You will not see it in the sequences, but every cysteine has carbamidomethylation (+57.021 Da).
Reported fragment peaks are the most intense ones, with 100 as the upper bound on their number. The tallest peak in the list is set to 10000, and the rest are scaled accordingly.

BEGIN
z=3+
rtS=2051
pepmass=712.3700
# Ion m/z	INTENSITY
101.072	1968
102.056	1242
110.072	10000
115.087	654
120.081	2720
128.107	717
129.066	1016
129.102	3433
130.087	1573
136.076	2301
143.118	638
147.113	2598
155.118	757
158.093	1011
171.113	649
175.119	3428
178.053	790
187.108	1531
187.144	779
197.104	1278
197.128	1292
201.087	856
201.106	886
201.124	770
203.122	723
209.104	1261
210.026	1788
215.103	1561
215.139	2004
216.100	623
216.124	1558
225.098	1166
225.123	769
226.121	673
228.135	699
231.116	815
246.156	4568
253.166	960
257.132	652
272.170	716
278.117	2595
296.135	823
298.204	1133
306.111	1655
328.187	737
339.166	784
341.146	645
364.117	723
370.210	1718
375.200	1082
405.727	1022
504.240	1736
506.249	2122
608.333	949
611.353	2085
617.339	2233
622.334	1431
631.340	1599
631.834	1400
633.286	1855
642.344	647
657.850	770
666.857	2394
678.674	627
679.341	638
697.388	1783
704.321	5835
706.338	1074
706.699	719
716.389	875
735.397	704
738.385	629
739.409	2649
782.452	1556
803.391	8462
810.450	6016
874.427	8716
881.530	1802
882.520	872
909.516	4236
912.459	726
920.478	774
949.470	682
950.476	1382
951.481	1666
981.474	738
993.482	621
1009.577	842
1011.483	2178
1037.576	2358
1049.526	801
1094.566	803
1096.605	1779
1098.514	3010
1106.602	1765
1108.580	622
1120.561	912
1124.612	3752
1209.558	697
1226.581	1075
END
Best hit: [+42.0106]-LRGIEQAVQSHAVAEEEAR (prob. 99%)
Elemental formula: C89H147N29O32
Theoretical neutral mass: 2134.0767 Da
Precursor error: +5.4 ppm
Neutral mass: 2134.088 Da
Order not shown by the fragments: L1-R2, G3-E5
Fragment assignments:
m/z 101.072: Q immonium
m/z 102.056: E immonium
m/z 110.072: H immonium
m/z 128.107: a1
m/z 143.118: int(GI-CO)
m/z 158.093: y1-NH3
m/z 171.113: int(GI)
m/z 175.119: y1
m/z 197.104: int(SH-CO)
m/z 201.087: int(AE)
m/z 209.104: int(HA)
m/z 216.100: int(QS)
m/z 225.098: int(SH)
m/z 228.135: int(VQ)
m/z 246.156: y2
m/z 296.135: int(SHA)
m/z 370.210: b6 2+
m/z 375.200: y3
m/z 405.727: b7 2+
m/z 504.240: y4
m/z 506.249: y9 2+
m/z 611.353: b5
m/z 622.334: b11-H2O 2+
m/z 631.340: b11 2+
m/z 633.286: y5
m/z 657.850: b12-H2O 2+
m/z 666.857: b12 2+
m/z 704.321: y6
m/z 706.699: parent-NH3 3+
m/z 716.389: b13 2+
m/z 739.409: b6
m/z 782.452: a7
m/z 803.391: y7
m/z 810.450: b7
m/z 874.427: y8
m/z 909.516: b8
m/z 912.459: y17 2+
m/z 993.482: y9-H2O
m/z 1009.577: a9
m/z 1011.483: y9
m/z 1037.576: b9
m/z 1098.514: y10
m/z 1106.602: b10-H2O
m/z 1124.612: b10
m/z 1209.558: y11-NH3
m/z 1226.581: y11

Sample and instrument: Organism(s): Homo sapiens. The digestion used trypsin. Fragmentation = HCD.